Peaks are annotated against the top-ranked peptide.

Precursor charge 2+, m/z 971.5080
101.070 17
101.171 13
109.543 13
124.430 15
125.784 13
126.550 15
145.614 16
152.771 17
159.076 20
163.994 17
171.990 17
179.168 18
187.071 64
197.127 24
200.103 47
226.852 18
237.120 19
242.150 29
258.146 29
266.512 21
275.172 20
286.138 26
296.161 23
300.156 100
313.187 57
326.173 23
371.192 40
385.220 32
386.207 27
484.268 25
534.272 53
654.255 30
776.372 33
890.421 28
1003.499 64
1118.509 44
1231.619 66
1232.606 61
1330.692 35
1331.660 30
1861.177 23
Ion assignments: 101.070 [immonium Q] | 159.076 [a2] | 187.071 [b2] | 200.103 [int(AQ)] | 242.150 [int(QL)] | 258.146 [y2-NH3] | 275.172 [y2] | 300.156 [b3] | 313.187 [int(LAQ)] | 371.192 [b4] | 385.220 [y3-H2O] | 386.207 [y3-NH3] | 534.272 [y4] | 776.372 [y6] | 890.421 [y7] | 1003.499 [y8] | 1118.509 [y9] | 1231.619 [y10] | 1330.692 [y11]
Peptide: GELAQLVIDLNNQMQQK (confidence 99%)
Chemical formula: C82H140N24O28S; Calculated monoisotopic mass: 1940.9990 Da; Explained intensity: 63%

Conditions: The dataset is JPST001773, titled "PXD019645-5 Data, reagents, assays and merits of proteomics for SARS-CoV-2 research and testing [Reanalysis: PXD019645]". Cell lysate digested and fractionated offline (about 48 fractions); fractions analysed by LC-MS/MS on an Orbitrap Fusion Lumos, processed with MaxQuant. For digestion, trypsin was used. Data acquired on Orbitrap Fusion Lumos.